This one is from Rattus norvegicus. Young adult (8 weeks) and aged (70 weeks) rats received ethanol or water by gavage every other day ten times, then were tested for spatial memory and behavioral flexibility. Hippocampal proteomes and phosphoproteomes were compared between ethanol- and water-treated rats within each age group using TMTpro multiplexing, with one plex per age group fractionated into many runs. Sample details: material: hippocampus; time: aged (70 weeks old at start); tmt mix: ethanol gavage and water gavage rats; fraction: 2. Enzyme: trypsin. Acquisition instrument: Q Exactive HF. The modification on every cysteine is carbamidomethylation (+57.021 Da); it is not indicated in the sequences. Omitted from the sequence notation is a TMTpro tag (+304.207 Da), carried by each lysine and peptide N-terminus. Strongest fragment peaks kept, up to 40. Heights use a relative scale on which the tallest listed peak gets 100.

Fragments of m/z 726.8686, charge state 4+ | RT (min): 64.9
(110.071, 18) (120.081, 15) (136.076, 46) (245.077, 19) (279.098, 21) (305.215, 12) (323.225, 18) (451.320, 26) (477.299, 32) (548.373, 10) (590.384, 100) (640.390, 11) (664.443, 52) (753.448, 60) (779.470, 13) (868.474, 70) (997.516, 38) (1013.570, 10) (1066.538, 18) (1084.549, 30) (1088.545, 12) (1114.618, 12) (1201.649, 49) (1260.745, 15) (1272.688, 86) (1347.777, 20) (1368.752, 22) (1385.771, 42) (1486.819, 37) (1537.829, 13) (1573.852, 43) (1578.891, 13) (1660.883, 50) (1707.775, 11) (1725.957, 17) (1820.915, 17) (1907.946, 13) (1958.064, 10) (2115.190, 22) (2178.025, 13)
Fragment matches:
451.320	y1 +K
664.443	y3 +GR
779.470	y4 +N[+0.9840]
1013.570	y6 +FS
1114.618	y7 +T
1201.649	y8 +S
1272.688	y9 +A
1385.771	y10 +L
1486.819	y11 +T
1573.852	y12 +S
1660.883	y13 +S
1820.915	y14 +C
1907.946	y15 +S
477.299	b2 +TA
590.384	b3 +L
753.448	b4 +Y
868.474	b5 +D
997.516	b6 +E
1084.549	b7 +S
1368.752	y10-NH3
1066.538	b7-H2O
245.077	DE internal
279.098	YD internal
120.081	imm F
136.076	imm Y
305.215	intact tag
Leading candidate: TALYDESCSSTLASTFSN[+0.9840]GRK
Estimated confidence: almost certain, 99%
Elemental formula: C111[13C]14H200N28[15N]4O44S
Precursor error: -0.5 ppm
Matched intensity: 82%
Backbone bonds with an ion: 17 of 20
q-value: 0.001
Observed mass: 2903.445 Da